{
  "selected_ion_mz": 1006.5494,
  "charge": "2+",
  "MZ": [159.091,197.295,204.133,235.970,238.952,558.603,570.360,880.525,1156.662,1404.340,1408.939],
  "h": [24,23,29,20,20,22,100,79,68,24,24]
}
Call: WGGEELAIYLPNVPVAVGK [60%]
Peak labels: 204.133 [y2] | 570.360 [y6] | 880.525 [y9] | 1156.662 [y11] | 159.091 [imm W]

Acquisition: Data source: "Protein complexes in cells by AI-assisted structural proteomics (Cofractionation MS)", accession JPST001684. Origin (species): Bacillus subtilis subsp. subtilis str. 168. Sample details: strain: 168. Protease used: trypsin. These spectra were measured on Q Exactive.